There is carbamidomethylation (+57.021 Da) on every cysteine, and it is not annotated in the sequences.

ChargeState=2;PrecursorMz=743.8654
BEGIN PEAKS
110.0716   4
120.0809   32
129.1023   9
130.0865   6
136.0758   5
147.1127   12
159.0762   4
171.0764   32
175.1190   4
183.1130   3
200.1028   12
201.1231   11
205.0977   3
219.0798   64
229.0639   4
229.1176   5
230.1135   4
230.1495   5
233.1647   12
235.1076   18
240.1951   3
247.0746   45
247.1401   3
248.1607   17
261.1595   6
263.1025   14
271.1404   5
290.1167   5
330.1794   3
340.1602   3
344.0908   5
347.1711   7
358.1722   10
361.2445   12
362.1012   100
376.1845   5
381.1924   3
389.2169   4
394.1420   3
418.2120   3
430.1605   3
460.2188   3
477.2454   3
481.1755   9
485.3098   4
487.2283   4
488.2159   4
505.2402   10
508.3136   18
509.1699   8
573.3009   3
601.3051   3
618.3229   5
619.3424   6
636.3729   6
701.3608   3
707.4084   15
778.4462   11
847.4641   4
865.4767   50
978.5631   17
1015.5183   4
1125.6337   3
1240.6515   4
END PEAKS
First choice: DMDFISAAQFLTK, probability 99%
Formula: C67H103N15O21S; Calculated monoisotopic mass: 1485.7174 Da; Mass error: -0.8 ppm; Backbone bonds with an ion: 11 of 12; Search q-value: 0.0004; Observed mass: 1485.716 Da
Peak annotations:
147.1127  y1
248.1607  y2
361.2445  y3
508.3136  y4
636.3729  y5
707.4084  y6
778.4462  y7
865.4767  y8
978.5631  y9
1125.6337  y10
1240.6515  y11
247.0746  b2
362.1012  b3
509.1699  b4
129.1023  y1-H2O
130.0865  y1-NH3
230.1495  y2-H2O
619.3424  y5-NH3
847.4641  y8-H2O
229.0639  b2-H2O
344.0908  b3-H2O
219.0798  a2
481.1755  a4
159.0762  int SA
183.1130  int IS-H2O
200.1028  int AQ
201.1231  int IS
230.1135  int SAA
233.1647  int FI-CO
235.1076  int DF-CO
261.1595  int FI
263.1025  int DF
271.1404  int AAQ
347.1711  int AQF
358.1722  int SAAQ
376.1845  int DFI
389.2169  int QFL
394.1420  int MDF
120.0809  immonium F

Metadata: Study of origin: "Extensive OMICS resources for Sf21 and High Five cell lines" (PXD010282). The study covers Spodoptera frugiperda and Trichoplusia ni. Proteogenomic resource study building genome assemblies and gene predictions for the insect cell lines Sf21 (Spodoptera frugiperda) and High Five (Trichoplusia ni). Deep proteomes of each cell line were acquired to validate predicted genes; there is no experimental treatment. Sample details: strain: Sf21; material: cells; extract: tryptic peptides, high pH reversed-phase prefractionated; method: MaxQuant Andromeda peak list, HCD FTMS. Enzymatic digestion was performed using trypsin. Note that fragments of known charge are reported as if singly charged.